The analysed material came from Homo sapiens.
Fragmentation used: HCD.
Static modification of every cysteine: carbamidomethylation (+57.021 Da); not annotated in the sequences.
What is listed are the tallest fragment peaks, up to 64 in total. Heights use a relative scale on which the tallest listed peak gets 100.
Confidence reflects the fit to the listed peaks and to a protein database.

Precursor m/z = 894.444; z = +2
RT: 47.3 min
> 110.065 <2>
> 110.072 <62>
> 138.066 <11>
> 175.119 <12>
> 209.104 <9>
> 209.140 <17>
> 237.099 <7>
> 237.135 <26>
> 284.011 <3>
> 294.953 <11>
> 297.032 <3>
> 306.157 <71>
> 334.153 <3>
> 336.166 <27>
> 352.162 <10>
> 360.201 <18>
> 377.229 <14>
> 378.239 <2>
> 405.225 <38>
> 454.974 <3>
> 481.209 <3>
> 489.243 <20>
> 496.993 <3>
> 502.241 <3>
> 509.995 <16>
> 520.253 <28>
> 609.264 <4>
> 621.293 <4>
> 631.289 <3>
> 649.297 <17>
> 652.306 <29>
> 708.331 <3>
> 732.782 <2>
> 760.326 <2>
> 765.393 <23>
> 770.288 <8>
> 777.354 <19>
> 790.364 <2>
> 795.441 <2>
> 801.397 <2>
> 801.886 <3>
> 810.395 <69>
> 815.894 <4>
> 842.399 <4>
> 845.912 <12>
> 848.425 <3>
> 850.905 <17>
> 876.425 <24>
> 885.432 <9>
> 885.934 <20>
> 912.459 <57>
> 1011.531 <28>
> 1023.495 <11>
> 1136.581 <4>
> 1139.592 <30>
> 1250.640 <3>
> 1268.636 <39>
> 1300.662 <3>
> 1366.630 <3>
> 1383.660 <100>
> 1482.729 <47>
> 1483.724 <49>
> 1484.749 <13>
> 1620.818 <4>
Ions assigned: 175.119 (y(1)); 360.201 (y(3)); 489.243 (y(4)); 652.306 (y(5)); 765.393 (y(6)); 912.459 (y(7)); 1011.531 (y(8)); 1139.592 (y(9)); 1268.636 (y(10)); 1383.660 (y(11)); 1482.729 (y(12)); 810.395 (y(13)²⁺); 845.912 (y(14)²⁺); 306.157 (b(3)); 405.225 (b(4)); 520.253 (b(5)); 649.297 (b(6)); 777.354 (b(7)); 876.425 (b(8)); 1023.495 (b(9)); 1136.581 (b(10)); 1366.630 (y(11)-NH3); 801.397 (y(13)-H2O²⁺); 801.886 (y(13)-NH3²⁺); 502.241 (b(5)-H2O); 631.289 (b(6)-H2O); 760.326 (b(7)-NH3); 377.229 (a(4)); 848.425 (a(8)); 885.432 (precursor-H2O²⁺); 885.934 (precursor-NH3²⁺); 209.104 (internal AH); 209.140 (internal HV-CO); 237.135 (internal HV); 352.162 (internal HVD); 481.209 (internal HVDE); 110.072 (imm H); 1483.724 (y(12) 13C)
Peptide candidates: {"PAHVDEQVFLYENAR": "secure, 99%"}
PTMs: none
Formula: C80H118N22O25
Explained intensity: 85%
Source protein: E3 SUMO-protein ligase ZBED1 (ZBED1, O96006)
Position in protein: 638-652
Neutral mass: 1786.873 Da
Order taken from the database: N13-A14